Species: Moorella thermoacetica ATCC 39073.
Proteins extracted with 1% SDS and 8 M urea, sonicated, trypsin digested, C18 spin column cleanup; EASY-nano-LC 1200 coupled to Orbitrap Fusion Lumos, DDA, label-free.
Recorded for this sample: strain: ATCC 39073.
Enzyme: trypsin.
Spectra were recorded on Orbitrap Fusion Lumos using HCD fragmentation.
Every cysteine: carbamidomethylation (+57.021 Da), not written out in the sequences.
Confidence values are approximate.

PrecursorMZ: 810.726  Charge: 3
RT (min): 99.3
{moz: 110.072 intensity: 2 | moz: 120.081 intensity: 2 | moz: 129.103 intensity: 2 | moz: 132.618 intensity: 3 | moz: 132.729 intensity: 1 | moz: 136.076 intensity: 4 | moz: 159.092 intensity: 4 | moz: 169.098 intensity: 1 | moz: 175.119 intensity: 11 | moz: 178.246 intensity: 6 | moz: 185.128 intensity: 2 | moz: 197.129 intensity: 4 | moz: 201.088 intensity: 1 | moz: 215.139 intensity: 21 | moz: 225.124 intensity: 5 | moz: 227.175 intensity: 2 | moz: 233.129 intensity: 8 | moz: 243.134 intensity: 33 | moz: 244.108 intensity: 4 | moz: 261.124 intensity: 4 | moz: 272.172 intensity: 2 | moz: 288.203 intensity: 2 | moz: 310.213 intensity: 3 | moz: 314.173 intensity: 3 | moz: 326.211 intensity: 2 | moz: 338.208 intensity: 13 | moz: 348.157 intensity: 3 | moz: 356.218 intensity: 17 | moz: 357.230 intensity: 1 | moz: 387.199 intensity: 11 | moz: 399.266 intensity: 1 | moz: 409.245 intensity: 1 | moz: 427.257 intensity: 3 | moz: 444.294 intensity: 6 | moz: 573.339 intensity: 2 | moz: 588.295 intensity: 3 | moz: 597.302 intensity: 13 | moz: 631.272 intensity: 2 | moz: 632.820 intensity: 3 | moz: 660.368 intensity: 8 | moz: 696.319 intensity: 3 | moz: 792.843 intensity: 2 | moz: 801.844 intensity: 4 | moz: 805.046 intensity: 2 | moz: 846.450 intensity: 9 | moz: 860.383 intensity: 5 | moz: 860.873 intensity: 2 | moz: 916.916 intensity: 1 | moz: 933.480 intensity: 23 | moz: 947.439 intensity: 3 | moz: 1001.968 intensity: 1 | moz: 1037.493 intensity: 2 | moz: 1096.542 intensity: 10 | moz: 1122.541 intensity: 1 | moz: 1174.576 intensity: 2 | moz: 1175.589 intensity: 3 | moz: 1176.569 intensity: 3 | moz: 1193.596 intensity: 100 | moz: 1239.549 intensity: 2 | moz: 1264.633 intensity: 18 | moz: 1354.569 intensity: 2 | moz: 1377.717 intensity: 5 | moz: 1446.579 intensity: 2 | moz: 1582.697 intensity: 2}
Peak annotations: y1 175.12; y3 387.20; y5 631.27; y8 947.44; y10 1239.55; y11 1354.57; y13 1582.70; y14^2 860.38; y15^2 916.92; y17^2 1001.97; y18^2 1037.49; y20^2 1122.54; b2 244.11; prec-NH3^3 805.05; immonium H 110.07; immonium Y 136.08; immonium W 159.09
Rank 1: WGLAGLLHDIDYESTKEDPDR (0.90)
Mods: none
Formula: C107H160N28O37
Theoretical neutral mass: 2429.1499 Da
Explained intensity: 14%
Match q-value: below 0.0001
Further peaks fit a co-eluting peptide: ELLAPYSWSEGVLR (2+, m/z 810.43): b2 243.13; y2 288.20; b3 356.22; b4 427.26; y4 444.29; y5 573.34; y6 660.37; y7 846.45; y8 933.48; y9 1096.54; y10 1193.60; y11 1264.63; y12 1377.72